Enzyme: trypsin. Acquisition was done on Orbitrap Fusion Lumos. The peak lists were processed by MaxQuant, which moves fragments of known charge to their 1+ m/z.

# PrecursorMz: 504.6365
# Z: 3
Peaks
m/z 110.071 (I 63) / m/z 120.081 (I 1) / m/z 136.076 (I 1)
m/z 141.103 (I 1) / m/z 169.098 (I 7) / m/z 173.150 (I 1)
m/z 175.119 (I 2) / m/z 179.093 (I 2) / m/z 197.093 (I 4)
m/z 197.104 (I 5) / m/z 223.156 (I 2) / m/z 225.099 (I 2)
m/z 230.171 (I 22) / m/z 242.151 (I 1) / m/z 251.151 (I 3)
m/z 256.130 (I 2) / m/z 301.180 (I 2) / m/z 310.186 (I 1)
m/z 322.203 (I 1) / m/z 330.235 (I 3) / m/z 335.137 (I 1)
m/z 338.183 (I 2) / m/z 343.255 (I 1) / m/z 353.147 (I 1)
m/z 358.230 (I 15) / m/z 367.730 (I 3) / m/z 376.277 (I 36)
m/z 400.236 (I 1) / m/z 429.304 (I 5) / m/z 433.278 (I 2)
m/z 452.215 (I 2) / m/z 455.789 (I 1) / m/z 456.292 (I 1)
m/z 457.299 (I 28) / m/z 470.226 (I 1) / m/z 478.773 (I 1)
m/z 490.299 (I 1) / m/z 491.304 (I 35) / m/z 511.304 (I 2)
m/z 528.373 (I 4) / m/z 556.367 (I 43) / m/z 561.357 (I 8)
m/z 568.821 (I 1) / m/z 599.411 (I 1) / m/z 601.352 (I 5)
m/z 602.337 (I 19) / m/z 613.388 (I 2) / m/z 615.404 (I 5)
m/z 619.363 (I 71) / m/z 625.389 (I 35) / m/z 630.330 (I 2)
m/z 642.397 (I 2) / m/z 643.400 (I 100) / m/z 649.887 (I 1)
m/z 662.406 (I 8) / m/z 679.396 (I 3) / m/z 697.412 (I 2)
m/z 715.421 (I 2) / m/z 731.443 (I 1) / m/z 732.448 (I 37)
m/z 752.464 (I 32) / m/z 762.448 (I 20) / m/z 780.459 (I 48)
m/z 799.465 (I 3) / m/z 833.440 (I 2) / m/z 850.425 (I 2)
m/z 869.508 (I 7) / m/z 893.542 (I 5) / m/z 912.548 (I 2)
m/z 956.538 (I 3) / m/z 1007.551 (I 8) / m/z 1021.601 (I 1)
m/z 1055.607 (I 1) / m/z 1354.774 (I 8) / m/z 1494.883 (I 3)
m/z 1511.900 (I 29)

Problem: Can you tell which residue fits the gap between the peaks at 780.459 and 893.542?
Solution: Subtraction gives 113.083, which matches the residue mass of leucine or isoleucine (L/I) (113.084).

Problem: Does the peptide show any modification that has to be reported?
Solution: Yes. To report: a TMT 6/10/11-plex tag on the N-terminus and a TMT 6/10/11-plex tag on K9.

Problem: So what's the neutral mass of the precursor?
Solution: 1510.888 Da, from (m/z − 1.00728) × 3.

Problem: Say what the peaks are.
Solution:
y1 376.28
y2 491.30
y3 619.36
y3 2+ 310.19
y4 732.45
y5 869.51
y6 956.54
y6 2+ 478.77
y7 1055.61
b1 358.23
b2 457.30
b3 556.37
b4 643.40
b5 780.46
b6 893.54
b7 1021.60
b7 2+ 511.30
b8 2+ 568.82
y3-H2O 601.35
y3-NH3 602.34
y3-H2O 2+ 301.18
y4-NH3 715.42
b4-H2O 625.39
b5-H2O 762.45
a1 330.24
a2 429.30
a3 528.37
a4 615.40
a5 752.46
precursor 1511.90
SH-CO internal 197.10
HL-CO internal 223.16
SH internal 225.10
LQ internal 242.15
HL internal 251.15
SHL internal 338.18
immonium H 110.07
intact tag 230.17

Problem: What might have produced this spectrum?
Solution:
1. (tmt)-QVVSHLQDK(tmt) (very strong, 99%)

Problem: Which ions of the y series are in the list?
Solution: y1, y2, y3, y4, y5, y6 and y7.

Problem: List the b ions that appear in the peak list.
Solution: b1, b2, b3, b4, b5, b6, b7 and b8.